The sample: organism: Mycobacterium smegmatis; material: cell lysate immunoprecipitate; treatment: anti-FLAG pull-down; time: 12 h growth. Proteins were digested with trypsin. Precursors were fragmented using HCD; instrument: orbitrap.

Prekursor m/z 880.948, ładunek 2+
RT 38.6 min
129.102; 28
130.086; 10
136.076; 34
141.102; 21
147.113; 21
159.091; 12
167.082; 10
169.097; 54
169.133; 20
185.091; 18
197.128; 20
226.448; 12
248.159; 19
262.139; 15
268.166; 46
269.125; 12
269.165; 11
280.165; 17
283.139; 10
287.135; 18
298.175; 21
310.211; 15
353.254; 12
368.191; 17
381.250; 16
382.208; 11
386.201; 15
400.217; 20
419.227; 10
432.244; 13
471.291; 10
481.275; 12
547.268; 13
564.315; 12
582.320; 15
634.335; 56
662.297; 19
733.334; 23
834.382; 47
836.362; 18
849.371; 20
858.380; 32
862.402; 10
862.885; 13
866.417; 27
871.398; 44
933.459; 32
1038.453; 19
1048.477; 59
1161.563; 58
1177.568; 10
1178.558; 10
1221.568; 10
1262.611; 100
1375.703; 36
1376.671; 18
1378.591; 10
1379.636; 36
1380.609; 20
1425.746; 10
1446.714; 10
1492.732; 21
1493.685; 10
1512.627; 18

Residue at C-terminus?
It is lysine (K).

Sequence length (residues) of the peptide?
Its length is 18 residues.

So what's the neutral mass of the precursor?
The m/z less the proton mass (1.00728), all multiplied by 2, is 1759.881 Da.

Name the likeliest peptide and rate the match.
VGGTALTLDVTADDAVDK (very strong)

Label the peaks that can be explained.
1262.61 y12; 1048.48 y10; 1161.56 y11; 834.38 y8; 1375.70 y13; 933.46 y9; 129.10 a2; 733.33 y7; 147.11 y1; 662.30 y6; 287.14 GGTA internal; 368.19 b5-H2O; 386.20 b5; 262.14 y2; 582.32 b7-H2O; 432.24 y4; 547.27 y5; 481.28 b6-H2O; 1446.71 y14; 130.09 y1-NH3